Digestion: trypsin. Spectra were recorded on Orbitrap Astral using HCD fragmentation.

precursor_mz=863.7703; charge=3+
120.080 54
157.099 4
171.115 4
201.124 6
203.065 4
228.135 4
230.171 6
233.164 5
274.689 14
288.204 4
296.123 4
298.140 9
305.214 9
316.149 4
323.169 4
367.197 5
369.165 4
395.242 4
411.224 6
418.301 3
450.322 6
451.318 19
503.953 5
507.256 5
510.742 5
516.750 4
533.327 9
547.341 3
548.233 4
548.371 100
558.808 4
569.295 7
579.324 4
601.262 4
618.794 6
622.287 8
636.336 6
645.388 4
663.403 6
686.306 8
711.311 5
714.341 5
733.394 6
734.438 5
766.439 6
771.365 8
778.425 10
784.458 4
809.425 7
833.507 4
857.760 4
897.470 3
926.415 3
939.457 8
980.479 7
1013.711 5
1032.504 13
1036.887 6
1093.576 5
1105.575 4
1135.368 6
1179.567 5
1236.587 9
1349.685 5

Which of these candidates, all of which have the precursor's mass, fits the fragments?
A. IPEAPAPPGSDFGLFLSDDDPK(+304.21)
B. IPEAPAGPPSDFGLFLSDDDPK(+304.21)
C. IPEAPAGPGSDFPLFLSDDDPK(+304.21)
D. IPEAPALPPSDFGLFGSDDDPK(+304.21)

Which one? B, IPEAPAGPPSDFGLFLSDDDPK(+304.21). b and y ions matched in the spectrum: 13 for A, 15 for B, 13 for C and 8 for D.

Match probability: 99%
Interpreted peaks: imm F at 120.080, internal-LS at 201.124, internal-SD at 203.065, y(2) 2+ at 274.689, internal-PEA at 298.140, cleaved tag at 305.214, internal-LSD at 316.149, internal-PAGP at 323.169, b(4) at 411.224, y(1) at 451.318, internal-PAGPPS at 507.256, y(2) at 548.371, b(6) at 579.324, internal-PPSDFG at 601.262, b(7) at 636.336, y(3)-H2O at 645.388, y(3) at 663.403, b(8) at 733.394, y(4) at 778.425, p-H2O 3+ at 857.760, y(6) at 980.479, b(11) at 1032.504, y(7) at 1093.576, b(12) at 1179.567, b(13) at 1236.587, b(14) at 1349.685